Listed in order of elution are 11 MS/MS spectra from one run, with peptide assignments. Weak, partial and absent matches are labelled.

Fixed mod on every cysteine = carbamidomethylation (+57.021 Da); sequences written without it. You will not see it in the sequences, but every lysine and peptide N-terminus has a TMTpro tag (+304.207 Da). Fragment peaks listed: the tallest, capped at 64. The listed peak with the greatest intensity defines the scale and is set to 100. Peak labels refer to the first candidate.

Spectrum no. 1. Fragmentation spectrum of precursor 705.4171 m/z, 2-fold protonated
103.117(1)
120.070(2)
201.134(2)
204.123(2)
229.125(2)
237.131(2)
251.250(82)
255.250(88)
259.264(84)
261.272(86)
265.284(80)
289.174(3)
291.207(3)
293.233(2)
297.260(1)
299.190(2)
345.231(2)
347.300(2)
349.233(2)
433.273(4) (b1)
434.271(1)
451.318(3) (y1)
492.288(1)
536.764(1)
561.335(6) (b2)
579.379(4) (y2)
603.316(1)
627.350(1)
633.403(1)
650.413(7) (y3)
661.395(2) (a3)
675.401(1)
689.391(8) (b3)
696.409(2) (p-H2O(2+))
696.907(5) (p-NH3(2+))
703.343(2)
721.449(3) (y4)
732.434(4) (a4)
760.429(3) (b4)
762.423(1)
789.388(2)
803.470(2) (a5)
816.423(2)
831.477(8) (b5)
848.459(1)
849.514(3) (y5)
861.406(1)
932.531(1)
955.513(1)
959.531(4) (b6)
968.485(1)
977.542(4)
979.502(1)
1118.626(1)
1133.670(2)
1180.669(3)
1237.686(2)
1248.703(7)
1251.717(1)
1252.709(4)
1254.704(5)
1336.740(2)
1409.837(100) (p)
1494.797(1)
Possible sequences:
#1 QQQAAQK, probability 90%

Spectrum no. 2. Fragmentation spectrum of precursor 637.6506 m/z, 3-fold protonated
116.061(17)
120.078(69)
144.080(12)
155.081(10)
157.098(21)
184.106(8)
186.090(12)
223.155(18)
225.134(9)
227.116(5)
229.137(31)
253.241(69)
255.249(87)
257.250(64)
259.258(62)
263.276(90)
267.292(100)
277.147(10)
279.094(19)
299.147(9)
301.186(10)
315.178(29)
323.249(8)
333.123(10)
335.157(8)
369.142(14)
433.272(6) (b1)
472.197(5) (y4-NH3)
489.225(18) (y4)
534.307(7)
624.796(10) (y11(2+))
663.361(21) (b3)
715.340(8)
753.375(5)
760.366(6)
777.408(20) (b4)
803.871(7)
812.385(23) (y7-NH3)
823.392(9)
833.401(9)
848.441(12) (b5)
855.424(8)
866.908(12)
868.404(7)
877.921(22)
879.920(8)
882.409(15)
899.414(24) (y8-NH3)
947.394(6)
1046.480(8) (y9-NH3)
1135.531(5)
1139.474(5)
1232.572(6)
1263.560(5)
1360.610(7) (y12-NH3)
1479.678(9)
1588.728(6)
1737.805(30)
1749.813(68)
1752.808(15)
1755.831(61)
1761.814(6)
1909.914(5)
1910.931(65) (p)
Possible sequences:
#1 QTENAFSPSRPGCR, probability 90%

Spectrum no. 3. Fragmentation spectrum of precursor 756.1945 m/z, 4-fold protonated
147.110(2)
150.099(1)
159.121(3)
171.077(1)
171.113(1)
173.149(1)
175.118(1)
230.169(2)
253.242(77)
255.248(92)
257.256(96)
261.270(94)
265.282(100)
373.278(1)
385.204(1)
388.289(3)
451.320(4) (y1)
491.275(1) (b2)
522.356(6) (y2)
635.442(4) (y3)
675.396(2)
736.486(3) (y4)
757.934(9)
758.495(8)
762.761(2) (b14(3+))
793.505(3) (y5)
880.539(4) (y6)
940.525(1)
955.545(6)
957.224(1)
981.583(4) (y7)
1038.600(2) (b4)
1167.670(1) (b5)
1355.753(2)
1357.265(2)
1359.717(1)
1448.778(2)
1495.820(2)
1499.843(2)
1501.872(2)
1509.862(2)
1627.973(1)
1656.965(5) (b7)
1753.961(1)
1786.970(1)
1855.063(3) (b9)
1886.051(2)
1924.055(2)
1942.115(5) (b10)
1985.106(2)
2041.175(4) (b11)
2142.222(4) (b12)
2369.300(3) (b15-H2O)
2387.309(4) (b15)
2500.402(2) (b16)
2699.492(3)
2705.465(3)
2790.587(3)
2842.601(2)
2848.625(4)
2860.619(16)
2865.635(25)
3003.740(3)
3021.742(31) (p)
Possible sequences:
#1 ADKDEGKPTSVTSGTLAK, probability 90%

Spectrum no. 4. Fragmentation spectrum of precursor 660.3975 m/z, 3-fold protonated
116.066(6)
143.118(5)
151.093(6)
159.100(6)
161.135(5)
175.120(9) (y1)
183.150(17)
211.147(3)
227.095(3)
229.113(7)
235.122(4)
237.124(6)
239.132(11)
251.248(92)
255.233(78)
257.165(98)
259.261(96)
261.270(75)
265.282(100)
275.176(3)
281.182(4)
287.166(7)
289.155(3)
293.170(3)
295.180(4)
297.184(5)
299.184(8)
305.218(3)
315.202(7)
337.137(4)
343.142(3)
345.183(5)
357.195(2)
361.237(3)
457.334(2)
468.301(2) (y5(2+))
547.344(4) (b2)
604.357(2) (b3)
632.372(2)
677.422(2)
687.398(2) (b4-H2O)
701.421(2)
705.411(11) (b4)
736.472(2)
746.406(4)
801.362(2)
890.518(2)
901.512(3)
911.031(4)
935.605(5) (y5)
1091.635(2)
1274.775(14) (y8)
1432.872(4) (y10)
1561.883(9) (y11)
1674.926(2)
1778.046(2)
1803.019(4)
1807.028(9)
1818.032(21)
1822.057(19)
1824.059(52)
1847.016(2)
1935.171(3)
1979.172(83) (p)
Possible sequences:
#1 IEGTPLETVQKR, probability 90%

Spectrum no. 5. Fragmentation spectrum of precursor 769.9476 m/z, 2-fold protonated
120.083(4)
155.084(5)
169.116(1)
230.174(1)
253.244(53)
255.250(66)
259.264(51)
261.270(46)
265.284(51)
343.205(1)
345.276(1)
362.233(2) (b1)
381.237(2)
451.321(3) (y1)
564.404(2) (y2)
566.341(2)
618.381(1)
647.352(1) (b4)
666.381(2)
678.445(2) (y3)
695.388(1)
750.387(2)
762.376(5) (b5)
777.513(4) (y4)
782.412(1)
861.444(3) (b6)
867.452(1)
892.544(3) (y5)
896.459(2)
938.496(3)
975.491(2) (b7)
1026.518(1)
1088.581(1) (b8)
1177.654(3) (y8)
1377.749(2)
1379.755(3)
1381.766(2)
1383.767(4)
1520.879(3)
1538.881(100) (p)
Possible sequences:
#1 GPGMDVNLK, probability 90%
Likely co-fragmented peptide: TCTTVAFTQVNSEDK, 3+, precursor 770.40. Ions: y3 695.388, b5 867.452, y5 896.459, b6 938.496

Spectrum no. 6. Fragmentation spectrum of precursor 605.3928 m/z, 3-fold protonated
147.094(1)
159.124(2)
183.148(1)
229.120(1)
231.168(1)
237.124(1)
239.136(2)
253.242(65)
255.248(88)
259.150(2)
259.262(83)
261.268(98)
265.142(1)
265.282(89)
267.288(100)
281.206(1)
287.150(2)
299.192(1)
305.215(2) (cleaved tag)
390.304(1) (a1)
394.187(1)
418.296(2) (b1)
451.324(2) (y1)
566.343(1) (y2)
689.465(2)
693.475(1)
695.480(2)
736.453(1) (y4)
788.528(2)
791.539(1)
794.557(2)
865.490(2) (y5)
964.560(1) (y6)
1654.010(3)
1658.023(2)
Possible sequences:
#1 LKVEGLDK, probability 90%

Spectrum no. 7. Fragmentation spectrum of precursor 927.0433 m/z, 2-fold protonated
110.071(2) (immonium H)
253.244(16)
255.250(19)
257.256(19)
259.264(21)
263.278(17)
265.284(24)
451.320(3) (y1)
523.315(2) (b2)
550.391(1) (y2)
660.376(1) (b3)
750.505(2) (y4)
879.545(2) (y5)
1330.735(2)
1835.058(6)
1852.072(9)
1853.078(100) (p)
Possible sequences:
#1 FAHTNVESLVK, probability 90%

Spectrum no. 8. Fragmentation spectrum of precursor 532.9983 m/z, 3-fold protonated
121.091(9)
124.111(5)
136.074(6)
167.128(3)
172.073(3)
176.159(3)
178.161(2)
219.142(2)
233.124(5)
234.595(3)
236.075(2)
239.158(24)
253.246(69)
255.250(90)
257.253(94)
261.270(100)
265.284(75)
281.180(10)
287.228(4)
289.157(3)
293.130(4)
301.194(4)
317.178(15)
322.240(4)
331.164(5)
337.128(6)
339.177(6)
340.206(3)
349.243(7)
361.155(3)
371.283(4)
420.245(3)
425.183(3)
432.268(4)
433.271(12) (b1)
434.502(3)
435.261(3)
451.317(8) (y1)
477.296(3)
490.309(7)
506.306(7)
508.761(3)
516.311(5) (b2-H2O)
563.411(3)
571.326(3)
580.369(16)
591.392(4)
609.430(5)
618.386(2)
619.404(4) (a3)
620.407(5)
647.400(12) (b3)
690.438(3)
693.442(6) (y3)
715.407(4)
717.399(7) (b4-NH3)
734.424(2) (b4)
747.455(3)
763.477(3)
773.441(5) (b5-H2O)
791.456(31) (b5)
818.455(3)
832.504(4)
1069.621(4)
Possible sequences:
#1 QTISGILEK, probability 90%

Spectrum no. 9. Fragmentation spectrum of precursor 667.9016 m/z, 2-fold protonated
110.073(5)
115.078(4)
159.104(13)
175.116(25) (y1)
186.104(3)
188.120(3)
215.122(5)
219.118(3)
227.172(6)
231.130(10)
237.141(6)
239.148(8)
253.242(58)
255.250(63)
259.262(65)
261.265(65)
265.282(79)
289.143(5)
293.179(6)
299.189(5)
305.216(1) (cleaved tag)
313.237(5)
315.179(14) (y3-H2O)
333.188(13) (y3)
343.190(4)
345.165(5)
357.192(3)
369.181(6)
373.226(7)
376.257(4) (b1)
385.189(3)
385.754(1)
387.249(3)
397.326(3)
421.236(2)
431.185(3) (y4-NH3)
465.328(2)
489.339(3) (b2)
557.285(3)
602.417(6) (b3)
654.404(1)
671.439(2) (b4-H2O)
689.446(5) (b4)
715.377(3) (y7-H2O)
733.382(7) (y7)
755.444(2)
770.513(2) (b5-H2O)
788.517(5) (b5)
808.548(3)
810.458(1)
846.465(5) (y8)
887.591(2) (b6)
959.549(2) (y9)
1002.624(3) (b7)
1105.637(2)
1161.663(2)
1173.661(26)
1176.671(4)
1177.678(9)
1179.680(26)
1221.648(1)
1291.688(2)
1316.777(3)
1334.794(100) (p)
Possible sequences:
#1 ALLSVVDSAR, probability 90%

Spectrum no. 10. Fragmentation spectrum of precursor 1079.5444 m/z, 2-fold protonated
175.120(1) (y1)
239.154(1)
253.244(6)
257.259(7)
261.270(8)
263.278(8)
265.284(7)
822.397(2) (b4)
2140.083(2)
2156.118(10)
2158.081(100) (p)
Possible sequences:
#1 ECEVPSSLTPADVFFR, probability 60%

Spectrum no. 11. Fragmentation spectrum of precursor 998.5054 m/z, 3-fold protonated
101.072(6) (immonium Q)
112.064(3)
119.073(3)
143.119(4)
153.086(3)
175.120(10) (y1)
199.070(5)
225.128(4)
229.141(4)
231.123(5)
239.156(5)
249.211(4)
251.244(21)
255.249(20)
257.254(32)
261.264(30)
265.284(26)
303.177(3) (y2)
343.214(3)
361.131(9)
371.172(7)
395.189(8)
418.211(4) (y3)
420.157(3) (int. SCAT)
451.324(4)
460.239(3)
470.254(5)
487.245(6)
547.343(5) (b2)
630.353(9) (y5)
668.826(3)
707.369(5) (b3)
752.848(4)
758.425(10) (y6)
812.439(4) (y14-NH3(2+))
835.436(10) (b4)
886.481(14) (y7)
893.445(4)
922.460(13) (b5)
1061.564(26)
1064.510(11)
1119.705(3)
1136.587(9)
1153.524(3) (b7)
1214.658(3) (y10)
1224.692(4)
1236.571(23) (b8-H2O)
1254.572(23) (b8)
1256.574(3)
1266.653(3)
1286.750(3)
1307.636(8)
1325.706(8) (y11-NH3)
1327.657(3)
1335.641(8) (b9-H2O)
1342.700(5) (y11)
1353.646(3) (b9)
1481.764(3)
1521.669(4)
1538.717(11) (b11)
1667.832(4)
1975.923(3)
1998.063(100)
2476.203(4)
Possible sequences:
#1 ELCQSCATVQGLQNTLQQVLDQR, probability 99%

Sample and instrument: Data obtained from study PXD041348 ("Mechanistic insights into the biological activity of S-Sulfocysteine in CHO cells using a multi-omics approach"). The sample under study is from Cricetulus griseus. Conditions of this sample: run type: fraction series; strain: CHO-K1 GS; material: cells; extract: tryptic peptides, high pH reversed-phase fraction; fraction: fraction 3. The protein sample was treated with trypsin for digestion. The data come from timsTOF Pro.